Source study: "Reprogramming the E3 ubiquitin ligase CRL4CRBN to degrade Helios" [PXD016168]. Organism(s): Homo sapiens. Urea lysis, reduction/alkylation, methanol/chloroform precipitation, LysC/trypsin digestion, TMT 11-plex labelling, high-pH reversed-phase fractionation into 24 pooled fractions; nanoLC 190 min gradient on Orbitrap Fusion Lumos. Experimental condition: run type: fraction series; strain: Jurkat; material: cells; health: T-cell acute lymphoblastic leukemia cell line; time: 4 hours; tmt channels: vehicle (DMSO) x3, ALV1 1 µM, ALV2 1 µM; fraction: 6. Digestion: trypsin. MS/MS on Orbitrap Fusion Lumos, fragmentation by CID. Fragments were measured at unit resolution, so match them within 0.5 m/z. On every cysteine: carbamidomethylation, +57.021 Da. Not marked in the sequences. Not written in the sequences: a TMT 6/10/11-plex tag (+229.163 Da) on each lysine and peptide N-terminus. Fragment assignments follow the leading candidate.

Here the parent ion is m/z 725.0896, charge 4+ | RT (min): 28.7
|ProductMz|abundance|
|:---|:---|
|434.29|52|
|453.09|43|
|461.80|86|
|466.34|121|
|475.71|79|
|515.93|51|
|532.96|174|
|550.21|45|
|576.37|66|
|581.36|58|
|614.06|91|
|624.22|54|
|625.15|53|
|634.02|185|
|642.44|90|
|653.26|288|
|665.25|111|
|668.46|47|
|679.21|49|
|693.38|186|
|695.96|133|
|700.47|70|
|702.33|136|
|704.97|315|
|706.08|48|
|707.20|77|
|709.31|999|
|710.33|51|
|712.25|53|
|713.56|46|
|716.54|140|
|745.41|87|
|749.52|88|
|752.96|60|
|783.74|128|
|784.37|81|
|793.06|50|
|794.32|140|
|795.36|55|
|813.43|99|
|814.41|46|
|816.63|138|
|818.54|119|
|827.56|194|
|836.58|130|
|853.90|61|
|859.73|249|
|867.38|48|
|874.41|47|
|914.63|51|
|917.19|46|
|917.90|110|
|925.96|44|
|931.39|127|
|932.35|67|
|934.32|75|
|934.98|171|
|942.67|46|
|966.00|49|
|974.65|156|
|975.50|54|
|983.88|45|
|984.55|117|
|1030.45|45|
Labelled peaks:
466.34 y7²⁺
532.96 b8²⁺
550.21 y4
614.06 y10²⁺
634.02 b10²⁺
642.44 b4
665.25 y5
702.33 b18³⁺
704.97 b11-H2O²⁺
749.52 b12²⁺
783.74 b20³⁺ or b13-H2O²⁺
793.06 b13²⁺
794.32 y6
813.43 b6
814.41 b6 iso1
816.63 y14²⁺ or b21³⁺
827.56 b14-H2O²⁺
836.58 b14²⁺
859.73 b22³⁺
931.39 y7
932.35 y7 iso1
974.65 y17²⁺
1030.45 y8
Hits:
  VLAENGHNSDCASSPVVHEDVEM(ox)R [0.99]
Mods: oxidation on M23
Precursor error: +0.4 ppm
Matched intensity: 42%
Protein match: Probable E3 ubiquitin-protein ligase HERC1 (HERC1, Q15751)
Protein positions: 2537-2560